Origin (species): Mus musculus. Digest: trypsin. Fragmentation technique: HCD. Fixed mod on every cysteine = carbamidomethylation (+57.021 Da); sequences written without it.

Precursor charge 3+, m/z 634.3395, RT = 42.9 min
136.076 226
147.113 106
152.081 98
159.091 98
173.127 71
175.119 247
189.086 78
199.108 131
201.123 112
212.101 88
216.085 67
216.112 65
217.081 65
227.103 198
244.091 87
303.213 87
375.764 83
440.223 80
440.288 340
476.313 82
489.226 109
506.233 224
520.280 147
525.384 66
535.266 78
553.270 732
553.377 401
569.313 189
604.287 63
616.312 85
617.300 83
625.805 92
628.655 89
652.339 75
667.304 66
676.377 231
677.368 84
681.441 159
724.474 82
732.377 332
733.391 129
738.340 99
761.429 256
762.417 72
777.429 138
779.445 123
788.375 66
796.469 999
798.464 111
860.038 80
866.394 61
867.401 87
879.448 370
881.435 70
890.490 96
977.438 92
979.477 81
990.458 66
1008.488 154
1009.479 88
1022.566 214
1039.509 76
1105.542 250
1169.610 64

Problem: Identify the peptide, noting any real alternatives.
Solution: RVALLQDPEFYEHRK
Probability: 0.99

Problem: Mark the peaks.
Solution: 136.08 is Imm-Y, 147.11 is y1, 199.11 is internal PE-CO, 227.10 is internal PE, 244.09 is internal QD, 303.21 is y2, 440.22 is y6 2+, 525.38 is a5, 553.27 is y8 2+, 553.38 is b5, 569.31 is y4, 628.66 is parent-NH3 3+, 681.44 is b6, 732.38 is y5, 779.45 is b7-NH3, 796.47 is b7, 879.45 is y6, 1008.49 is y7, 1022.57 is b9, 1105.54 is y8, 1169.61 is b10

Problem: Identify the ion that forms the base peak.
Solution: m/z 796.469 is labelled b7, which refers to the first 7 residues (RVALLQD), charge 1+.